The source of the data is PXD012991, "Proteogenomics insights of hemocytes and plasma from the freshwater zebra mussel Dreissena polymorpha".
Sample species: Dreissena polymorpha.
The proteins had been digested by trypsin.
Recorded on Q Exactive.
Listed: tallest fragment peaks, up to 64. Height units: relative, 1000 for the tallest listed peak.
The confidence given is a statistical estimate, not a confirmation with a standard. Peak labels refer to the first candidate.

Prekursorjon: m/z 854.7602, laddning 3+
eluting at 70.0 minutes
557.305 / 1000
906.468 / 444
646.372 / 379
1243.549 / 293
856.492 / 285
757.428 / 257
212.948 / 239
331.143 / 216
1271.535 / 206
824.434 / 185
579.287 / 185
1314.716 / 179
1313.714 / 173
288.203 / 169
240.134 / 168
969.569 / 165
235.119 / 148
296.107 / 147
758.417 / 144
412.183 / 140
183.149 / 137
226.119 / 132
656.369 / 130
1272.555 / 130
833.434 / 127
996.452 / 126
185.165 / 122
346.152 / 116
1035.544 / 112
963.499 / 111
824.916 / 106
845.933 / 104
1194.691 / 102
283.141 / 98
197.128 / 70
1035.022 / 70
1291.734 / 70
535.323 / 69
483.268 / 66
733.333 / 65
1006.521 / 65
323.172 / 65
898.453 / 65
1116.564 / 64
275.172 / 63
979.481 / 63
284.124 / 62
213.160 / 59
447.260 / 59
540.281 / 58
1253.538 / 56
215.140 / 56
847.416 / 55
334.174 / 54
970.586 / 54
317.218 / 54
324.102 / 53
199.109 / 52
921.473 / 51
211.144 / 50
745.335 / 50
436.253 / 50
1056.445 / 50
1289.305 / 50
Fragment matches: y3 +GAK 275.172, y6 +PAN 557.305, y7 +V 656.369, y8 +T 757.428, y9 +V 856.492, y10 +L 969.569, y12 +PQ 1194.691, y13 +P 1291.734, y13(2+) 646.372, y18(2+) 906.468, y20(2+) +SL 1006.521, y21(2+) +G 1035.022, y22(2+) +Y 1116.564, b3 +GLC(+57.02) 331.143, b10 1056.445, b12 +QS 1271.535, y6-17 540.281, b7-18 733.333, b12-18 1253.538, internal LP-28 183.149, internal LV-28 185.165, internal VP 197.128, internal LP 211.144, internal LV 213.160, internal PQ 226.119, internal PAN 283.141, internal C(+57.02)Y-28 296.107, internal PPQ 323.172, internal C(+57.02)Y 324.102, internal PPQL 436.253, internal PPQLV 535.323
Ranked matches:
1) GLC(+57.02)YGSLPGEQSPPQLVTVPANGAK plus a sodium ion in place of a proton (+21.982 Da), site not determined 90%
Protein match: Alpha-2-macroglobulin domain-containing protein (DPMN_187017, A0A9D4DPQ8)
Species: Dreissena polymorpha